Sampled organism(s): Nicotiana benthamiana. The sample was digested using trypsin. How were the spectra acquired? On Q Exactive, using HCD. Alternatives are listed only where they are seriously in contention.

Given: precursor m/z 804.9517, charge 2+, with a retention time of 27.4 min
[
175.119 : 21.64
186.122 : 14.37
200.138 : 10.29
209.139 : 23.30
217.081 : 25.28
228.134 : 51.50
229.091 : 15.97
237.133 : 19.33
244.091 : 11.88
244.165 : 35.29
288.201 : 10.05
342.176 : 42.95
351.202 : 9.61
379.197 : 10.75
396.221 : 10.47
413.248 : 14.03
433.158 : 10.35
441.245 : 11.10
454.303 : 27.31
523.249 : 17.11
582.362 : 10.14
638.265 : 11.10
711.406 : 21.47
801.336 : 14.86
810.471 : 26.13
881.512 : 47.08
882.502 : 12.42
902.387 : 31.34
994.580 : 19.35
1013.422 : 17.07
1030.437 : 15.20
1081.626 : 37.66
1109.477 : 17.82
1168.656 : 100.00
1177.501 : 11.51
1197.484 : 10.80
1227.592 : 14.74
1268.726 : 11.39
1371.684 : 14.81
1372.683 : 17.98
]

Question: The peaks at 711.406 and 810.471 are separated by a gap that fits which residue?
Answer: The peaks are 99.065 apart, matching valine (V) with residue mass 99.068.

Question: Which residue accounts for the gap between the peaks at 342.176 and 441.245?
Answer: The step is 99.069; valine (V) has residue mass 99.068 and matches it.

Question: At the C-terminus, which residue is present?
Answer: K, lysine.

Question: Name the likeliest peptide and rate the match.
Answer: {"LNNVSSLAVEQPLPK": 0.99}

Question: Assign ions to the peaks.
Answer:
a(2)	200.138
b(2)	228.134
NN internal	229.091
y(2)	244.165
b(3)	342.176
a(4)	413.248
b(4)	441.245
y(4)	454.303
y(5)	582.362
y(6)	711.406
y(7)	810.471
y(8)	881.512
y(10)	1081.626
y(11)	1168.656

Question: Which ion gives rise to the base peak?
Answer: The signal at m/z 1168.656 is annotated y(11): the last 11 residues (SSLAVEQPLPK), charge 1+.

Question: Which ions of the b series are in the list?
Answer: b2, b3 and b4.

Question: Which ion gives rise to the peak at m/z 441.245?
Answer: The ion b(4) gives the peak at m/z 441.245; it corresponds to the first 4 residues (LNNV), charge 1+.

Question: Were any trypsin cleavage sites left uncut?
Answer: Missed sites: 0.